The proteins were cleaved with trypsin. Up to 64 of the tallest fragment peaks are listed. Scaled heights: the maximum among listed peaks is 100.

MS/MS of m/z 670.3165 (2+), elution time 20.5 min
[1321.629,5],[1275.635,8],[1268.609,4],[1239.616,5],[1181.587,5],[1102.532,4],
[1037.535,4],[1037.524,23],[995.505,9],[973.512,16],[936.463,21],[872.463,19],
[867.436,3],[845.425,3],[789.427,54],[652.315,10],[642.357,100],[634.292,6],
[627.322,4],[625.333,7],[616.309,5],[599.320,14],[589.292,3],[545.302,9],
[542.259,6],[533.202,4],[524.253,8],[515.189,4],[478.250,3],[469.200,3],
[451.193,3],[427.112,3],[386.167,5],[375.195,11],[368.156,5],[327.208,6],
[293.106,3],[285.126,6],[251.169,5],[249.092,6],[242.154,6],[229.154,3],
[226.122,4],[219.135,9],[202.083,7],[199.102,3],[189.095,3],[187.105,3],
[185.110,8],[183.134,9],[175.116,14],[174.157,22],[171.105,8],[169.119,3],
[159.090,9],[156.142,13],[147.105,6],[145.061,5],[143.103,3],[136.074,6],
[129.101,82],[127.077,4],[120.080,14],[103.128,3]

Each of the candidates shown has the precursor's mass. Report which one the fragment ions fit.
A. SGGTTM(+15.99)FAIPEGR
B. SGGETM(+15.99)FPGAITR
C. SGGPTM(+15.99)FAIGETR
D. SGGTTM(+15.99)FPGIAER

Choose D, SGGTTM(+15.99)FPGIAER. The number of matched b and y ions is 7 for A, 3 for B, 3 for C and 9 for D.

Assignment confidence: confident, 99%
Annotation:
175.116  y1
375.195  y3
545.302  y5
642.357  y6
789.427  y7
936.463  y8
1037.524  y9
145.061  b2
202.083  b3
625.333  y6-NH3
872.463  y8-CH4SO
973.512  y9-CH4SO
589.292  y11-H2O 2+
386.167  b5-H2O
533.202  b6-H2O
249.092  int TM(+15.99)
120.080  imm. F